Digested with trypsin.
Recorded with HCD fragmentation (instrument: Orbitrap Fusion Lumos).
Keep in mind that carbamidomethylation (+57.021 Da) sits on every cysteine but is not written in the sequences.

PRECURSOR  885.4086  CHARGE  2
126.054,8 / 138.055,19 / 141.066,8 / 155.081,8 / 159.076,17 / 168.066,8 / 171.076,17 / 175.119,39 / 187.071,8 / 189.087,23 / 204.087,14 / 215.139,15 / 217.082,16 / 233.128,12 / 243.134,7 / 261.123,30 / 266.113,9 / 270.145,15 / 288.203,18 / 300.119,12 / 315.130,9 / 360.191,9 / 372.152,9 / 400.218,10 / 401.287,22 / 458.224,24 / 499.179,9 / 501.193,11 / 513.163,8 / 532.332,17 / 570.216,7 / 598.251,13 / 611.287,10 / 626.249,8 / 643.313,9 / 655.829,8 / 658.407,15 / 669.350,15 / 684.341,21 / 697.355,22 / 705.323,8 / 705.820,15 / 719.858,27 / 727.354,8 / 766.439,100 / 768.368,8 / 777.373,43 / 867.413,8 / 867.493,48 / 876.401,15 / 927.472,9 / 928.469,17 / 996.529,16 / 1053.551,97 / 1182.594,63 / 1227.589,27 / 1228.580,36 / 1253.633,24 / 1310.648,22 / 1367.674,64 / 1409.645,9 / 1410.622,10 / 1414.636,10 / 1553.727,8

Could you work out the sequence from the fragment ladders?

With m/z 885.4086 and charge 2+, the precursor has a neutral mass of 1768.803 Da.

y ions: C-terminus first, starting mass water plus a proton (19.018):
y1 175.119: +156.101 = R
y2 288.203: +113.084 = L/I
y3 401.287: +113.084 = L/I
y4 532.332: +131.045 = M
y6 766.439: +234.107 = maybe A + Y, or F + S, or H + P; order not shown
y7 867.493: +101.054 = T
y8 996.529: +129.036 = E
y9 1053.551: +57.022 = G
y10 1182.594: +129.043 = E
y11 1253.633: +71.039 = A
y12 1310.648: +57.015 = G
y13 1367.674: +57.026 = G
y15 1553.727: +186.053 = maybe A + D, or E + G; order not shown
MH+ exceeds the last y ion by 216.08, corresponding to maybe D + T, or E + S; order not shown

Putting the steps together: [gap 216.08][gap 186.053]GGAEGET[gap 234.107]MLLR. This is not a full sequence. I and L are not distinguished.

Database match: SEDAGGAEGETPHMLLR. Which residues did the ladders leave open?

216.08 = SE (calculated 216.075)
186.053 = DA (calculated 186.064)
234.107 = PH (calculated 234.112)
Calculated mass 1768.805 Da; observed 1768.803 Da.

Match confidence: 99%
What each peak is: 159.076: int. DA-CO; 175.119: y1; 187.071: int. DA; 189.087: a2; 217.082: b2; 288.203: y2; 315.130: int. GGAE; 401.287: y3; 499.179: b6-H2O; 532.332: y4; 570.216: b7-H2O; 655.829: y12 2+; 684.341: y13 2+; 719.858: y14 2+; 766.439: y6; 768.368: y15-H2O 2+; 777.373: y15 2+; 867.493: y7; 876.401: parent-H2O 2+; 996.529: y8; 1053.551: y9; 1182.594: y10; 1253.633: y11; 1310.648: y12; 1367.674: y13; 1553.727: y15